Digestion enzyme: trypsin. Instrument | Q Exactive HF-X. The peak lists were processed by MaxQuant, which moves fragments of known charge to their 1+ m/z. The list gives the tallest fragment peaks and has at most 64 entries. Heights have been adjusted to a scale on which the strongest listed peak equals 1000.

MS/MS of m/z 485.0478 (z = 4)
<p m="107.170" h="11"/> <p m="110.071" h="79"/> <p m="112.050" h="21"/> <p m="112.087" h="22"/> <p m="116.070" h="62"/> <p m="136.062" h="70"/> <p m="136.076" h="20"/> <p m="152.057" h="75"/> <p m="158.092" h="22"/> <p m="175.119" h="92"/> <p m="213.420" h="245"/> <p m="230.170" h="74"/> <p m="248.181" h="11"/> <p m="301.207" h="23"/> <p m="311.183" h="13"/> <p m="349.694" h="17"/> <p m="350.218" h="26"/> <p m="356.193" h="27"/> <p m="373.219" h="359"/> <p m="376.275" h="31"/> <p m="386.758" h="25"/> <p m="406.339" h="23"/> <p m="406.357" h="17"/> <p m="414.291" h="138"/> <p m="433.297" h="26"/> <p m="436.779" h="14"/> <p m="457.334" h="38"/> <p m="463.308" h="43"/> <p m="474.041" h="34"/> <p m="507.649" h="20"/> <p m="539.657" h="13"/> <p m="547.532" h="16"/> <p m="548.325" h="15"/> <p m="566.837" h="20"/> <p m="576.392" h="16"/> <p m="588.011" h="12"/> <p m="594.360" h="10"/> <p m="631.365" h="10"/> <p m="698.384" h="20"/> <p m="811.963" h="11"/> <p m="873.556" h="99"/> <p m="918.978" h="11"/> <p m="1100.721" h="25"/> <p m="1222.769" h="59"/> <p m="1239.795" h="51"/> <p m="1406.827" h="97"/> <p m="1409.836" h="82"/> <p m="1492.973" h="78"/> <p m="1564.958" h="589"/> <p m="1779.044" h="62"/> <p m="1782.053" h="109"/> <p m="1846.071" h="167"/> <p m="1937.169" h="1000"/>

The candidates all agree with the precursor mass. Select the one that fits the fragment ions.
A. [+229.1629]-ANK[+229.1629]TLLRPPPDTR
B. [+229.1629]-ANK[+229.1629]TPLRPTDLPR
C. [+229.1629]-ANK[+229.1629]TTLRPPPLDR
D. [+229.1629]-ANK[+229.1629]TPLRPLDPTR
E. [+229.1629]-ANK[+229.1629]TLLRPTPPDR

D

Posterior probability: 0.99
Peak annotations: 112.087 = immonium R-NH3, 158.092 = y1-NH3, 175.119 = y1, 230.170 = whole tag, 301.207 = b1, 349.694 = y6 2+, 356.193 = y3-NH3, 373.219 = y3, 386.758 = b3 2+, 698.384 = y6, 873.556 = b4, 1222.769 = b7-NH3, 1239.795 = b7, 1564.958 = b10, 1937.169 = p